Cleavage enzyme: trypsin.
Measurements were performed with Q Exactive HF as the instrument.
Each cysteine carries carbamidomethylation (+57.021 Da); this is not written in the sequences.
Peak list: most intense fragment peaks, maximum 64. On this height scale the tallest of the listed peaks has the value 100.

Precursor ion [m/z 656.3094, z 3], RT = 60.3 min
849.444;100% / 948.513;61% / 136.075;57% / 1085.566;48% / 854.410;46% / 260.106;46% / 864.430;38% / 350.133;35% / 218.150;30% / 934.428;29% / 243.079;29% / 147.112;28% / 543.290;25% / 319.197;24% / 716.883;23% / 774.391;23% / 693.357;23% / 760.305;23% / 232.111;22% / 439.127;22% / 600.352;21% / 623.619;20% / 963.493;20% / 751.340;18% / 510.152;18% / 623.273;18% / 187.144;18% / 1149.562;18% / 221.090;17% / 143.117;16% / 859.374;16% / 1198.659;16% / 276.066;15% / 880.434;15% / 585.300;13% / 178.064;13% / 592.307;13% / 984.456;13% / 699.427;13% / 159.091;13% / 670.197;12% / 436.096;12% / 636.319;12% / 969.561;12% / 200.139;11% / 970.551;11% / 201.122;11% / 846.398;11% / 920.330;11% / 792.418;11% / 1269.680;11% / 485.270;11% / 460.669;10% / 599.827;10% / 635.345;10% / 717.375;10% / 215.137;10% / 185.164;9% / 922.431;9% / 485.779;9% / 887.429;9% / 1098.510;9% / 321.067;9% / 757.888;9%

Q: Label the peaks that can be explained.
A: 147.112 [y1 +K] | 218.150 [y2 +A] | 319.197 [y3 +T] | 592.307 [y5 +SW] | 693.357 [y6 +T] | 792.418 [y7 +V] | 849.444 [y8 +G] | 948.513 [y9 +V] | 1085.566 [y10 +H] | 543.290 [y10^2] | 1198.659 [y11 +L] | 599.827 [y11^2] | 1269.680 [y12 +A] | 635.345 [y12^2] | 716.883 [y13^2 +Y] | 774.391 [y14^2 +D] | 854.410 [y15^2 +C] | 934.428 [y16^2 +C] | 260.106 [b2 +VC] | 200.139 [y2-18] | 201.122 [y2-17] | 232.111 [a2] | 276.066 [int(CD)] | 321.067 [int(CC)] | 350.133 [int(DYA)] | 436.096 [int(CCD)] | 439.127 [int(CDY)] | 136.075 [imm Y] | 159.091 [imm W]

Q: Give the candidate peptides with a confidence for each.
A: VCCDYALHVGVTSWTAK
Confidence: secure

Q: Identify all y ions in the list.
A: y1, y2, y3, y5, y6, y7, y8, y9, y10, y11, y12, y13, y14, y15 and y16.

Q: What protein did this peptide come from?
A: dihydropyrimidinase (A0A7M7H885), residues 134 to 150 (not unique: other genes encoding it, 1).

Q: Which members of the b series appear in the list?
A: b2.